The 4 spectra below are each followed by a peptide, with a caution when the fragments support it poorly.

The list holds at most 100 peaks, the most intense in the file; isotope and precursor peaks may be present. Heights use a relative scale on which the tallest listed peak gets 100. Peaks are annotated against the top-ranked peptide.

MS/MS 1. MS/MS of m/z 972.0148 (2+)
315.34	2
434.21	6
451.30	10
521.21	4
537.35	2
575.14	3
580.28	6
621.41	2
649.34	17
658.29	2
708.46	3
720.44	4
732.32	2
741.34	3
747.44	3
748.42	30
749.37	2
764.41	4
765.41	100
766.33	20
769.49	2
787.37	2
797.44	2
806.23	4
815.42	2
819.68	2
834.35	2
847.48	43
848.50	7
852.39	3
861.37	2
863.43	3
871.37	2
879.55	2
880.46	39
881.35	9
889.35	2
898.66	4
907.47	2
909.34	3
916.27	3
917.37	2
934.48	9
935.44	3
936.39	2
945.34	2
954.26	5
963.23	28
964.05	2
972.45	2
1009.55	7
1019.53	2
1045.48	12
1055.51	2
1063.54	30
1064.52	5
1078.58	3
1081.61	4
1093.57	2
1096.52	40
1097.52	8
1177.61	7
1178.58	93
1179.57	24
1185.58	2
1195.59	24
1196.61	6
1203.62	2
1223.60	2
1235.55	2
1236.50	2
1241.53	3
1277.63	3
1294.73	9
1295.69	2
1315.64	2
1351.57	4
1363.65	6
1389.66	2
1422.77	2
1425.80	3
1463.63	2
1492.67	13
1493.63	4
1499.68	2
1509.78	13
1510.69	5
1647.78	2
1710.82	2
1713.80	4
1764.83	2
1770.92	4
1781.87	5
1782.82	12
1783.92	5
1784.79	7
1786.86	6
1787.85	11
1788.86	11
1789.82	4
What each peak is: 451.30 (y1 +K[+304.2071]), 580.28 (y2 +E), 708.46 (y3 +Q), 765.41 (y4 +G), 880.46 (y5 +N[+0.9840]), 1009.55 (y6 +E), 1096.52 (y7 +S), 1195.59 (y8 +V), 1294.73 (y9 +V), 1422.77 (y10 +Q), 1509.78 (y11 +S), 434.21 (b1 +[+304.2071]-E), 521.21 (b2 +S), 649.34 (b3 +Q), 748.42 (b4 +V), 847.48 (b5 +V), 934.48 (b6 +S), 1063.54 (b7 +E), 1178.58 (b8 +N[+0.9840]), 1235.55 (b9 +G), 1363.65 (b10 +Q), 1492.67 (b11 +E), 747.44 (y4-H2O), 863.43 (y5-NH3), 1078.58 (y7-H2O), 1177.61 (y8-H2O), 1277.63 (y9-NH3), 1045.48 (b7-H2O), 621.41 (a3), 720.44 (a4), 963.23 (p-H2O++), 749.37 (b4 isotope), 766.33 (y4 isotope), 848.50 (b5 isotope), 881.35 (y5 isotope), 935.44 (b6 isotope), 1064.52 (b7 isotope), 1097.52 (y7 isotope), 1179.57 (b8 isotope), 1196.61 (y8 isotope), 1295.69 (y9 isotope), 1493.63 (b11 isotope), 1510.69 (y11 isotope)
Top candidate: [+304.2071]-ESQVVSEN[+0.9840]GQEK[+304.2071]
Est. probability: 99%

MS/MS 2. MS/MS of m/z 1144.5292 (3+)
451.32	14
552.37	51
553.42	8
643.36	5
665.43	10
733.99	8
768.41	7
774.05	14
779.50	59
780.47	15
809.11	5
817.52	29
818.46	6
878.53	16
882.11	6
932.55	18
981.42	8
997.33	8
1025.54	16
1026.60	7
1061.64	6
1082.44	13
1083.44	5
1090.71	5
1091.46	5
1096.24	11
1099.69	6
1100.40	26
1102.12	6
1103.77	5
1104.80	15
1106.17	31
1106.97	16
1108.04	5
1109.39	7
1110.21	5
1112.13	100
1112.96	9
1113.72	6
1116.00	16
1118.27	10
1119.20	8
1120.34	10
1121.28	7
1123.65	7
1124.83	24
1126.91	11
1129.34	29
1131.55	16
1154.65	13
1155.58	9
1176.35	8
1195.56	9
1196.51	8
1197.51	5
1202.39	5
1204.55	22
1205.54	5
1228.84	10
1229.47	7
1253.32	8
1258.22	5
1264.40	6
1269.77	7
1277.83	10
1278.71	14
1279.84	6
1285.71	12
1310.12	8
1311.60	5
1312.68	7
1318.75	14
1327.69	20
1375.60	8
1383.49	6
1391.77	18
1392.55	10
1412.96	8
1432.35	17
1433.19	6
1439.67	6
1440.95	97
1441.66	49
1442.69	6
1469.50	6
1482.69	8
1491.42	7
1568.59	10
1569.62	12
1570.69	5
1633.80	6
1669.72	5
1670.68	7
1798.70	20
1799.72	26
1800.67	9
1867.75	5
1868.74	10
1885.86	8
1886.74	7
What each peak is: 451.32 (y1 +K[+304.2071]), 552.37 (y2 +T), 665.43 (y3 +I), 779.50 (y4 +N), 878.53 (y5 +V), 1025.54 (y6 +F), 1154.65 (y7 +E), 774.05 (y10++ +PS[+79.9663]Q), 1633.80 (y11 +S), 817.52 (y11++), 882.11 (y12++ +E), 932.55 (y13++ +T), 1061.64 (y15++ +EE), 981.42 (b6), 1082.44 (b7 +T), 1439.67 (b10 +NNE), 1568.59 (b11 +E), 1669.72 (b12 +T), 1798.70 (b13 +E), 1885.86 (b14 +S), 1440.95 (b22++), 768.41 (y11-H3PO4++), 1867.75 (b14-H2O), 1868.74 (b14-NH3), 1228.84 (b19-H3PO4++), 1277.83 (b19++ or b20-H3PO4++), 1391.77 (y21++ or b22-H3PO4++), 1112.13 (p-H3PO4+++), 553.42 (y2 isotope), 780.47 (y4 isotope), 1083.44 (b7 isotope), 1155.58 (y7 isotope), 1670.68 (b12 isotope), 1799.72 (b13 isotope), 1886.74 (b14 isotope)
Top candidate: [+304.2071]-DVMSDETNNEETESPS[+79.9663]QEFVNITK[+304.2071]
Est. probability: 70%
Next best: [+304.2071]-DVMSDETNNEETES[+79.9663]PSQEFVNITK[+304.2071] 25%

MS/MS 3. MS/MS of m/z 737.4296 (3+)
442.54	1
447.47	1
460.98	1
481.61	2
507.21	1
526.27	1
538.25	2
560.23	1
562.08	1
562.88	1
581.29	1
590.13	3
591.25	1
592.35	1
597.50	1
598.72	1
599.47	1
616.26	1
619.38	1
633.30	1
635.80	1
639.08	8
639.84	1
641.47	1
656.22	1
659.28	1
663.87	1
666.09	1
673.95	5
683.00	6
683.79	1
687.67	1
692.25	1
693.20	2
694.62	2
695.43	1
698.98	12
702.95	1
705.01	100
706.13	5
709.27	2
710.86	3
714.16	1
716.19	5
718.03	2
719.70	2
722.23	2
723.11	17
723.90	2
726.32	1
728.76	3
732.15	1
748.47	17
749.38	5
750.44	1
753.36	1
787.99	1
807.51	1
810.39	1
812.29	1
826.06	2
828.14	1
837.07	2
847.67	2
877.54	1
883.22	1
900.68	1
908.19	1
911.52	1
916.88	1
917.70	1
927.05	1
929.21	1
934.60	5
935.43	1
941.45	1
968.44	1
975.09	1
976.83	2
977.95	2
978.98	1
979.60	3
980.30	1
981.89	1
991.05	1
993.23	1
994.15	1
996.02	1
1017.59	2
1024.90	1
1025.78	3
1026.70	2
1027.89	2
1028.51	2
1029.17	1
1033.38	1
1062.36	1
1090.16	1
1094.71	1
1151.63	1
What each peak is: 538.25 (y2 +SK[+304.2071]), 748.47 (y4 +PI), 934.60 (y6 +SV), 639.08 (b5++), 590.13 (b5-H3PO4++), 683.00 (b7-H3PO4++), 723.11 (b7-H2O++), 705.01 (p-H3PO4+++), 749.38 (y4 isotope), 935.43 (y6 isotope)
Top candidate: [+304.2071]-RK[+304.2071]S[+79.9663]TDSVPISK[+304.2071]
Est. probability: 80%
Next best: [+304.2071]-RK[+304.2071]ST[+79.9663]DSVPISK[+304.2071] 10%

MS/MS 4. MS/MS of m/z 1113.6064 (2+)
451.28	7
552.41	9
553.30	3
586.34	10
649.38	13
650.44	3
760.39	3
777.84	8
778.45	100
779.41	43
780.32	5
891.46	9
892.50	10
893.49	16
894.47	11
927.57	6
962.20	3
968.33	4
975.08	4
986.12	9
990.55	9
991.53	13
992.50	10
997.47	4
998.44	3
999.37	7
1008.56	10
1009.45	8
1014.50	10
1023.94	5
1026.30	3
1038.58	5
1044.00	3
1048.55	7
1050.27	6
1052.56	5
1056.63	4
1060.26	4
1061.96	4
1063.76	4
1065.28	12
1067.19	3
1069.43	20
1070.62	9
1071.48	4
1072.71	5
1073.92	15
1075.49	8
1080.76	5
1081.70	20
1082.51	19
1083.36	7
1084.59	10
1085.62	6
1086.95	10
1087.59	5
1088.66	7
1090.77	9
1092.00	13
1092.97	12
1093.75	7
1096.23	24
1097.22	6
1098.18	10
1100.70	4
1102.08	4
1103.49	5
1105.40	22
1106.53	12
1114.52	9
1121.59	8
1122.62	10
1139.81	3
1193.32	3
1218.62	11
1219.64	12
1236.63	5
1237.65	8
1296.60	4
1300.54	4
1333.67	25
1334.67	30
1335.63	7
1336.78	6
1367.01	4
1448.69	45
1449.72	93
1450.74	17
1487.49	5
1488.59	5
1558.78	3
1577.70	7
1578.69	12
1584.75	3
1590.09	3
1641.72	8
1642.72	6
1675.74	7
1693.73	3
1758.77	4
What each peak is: 451.28 (y1 +K[+304.2071]), 552.41 (y2 +T), 778.45 (y4 +PE), 893.49 (y5 +D), 1008.56 (y6 +D), 1121.59 (y7 +I), 1236.63 (y8 +D), 1448.69 (y10 +IV), 1577.70 (y11 +E), 649.38 (b3 +TK[+304.2071]D), 891.46 (b5 +EI), 990.55 (b6 +V), 1218.62 (b8 +DI), 1333.67 (b9 +D), 991.53 (y6-NH3), 1103.49 (y7-H2O), 1219.64 (y8-NH3), 1675.74 (y12-NH3), 1087.59 (b7-H2O), 1758.77 (b13-NH3), 553.30 (y2 isotope), 650.44 (b3 isotope), 779.41 (y4 isotope), 894.47 (y5 isotope), 992.50 (y6-NH3 isotope), 1009.45 (y6 isotope)
Top candidate: TK[+304.2071]DEIVDIDDPETK[+304.2071]
Est. probability: 99%

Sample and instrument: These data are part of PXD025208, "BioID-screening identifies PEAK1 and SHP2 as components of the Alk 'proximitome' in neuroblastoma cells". The sample is from Homo sapiens. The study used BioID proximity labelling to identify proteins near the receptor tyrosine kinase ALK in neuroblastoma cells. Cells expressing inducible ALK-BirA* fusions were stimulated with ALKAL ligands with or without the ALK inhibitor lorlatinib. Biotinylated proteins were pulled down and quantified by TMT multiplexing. Sample details: strain: neuroblastoma cell line expressing inducible ALK-BirA*; material: cells; extract: streptavidin pull-down of biotinylated proteins. The sample was digested using trypsin. The fragmentation method was CID, and the measurements were made on Orbitrap Fusion Lumos. Low-resolution MS/MS; allow 0.5 m/z on fragment masses.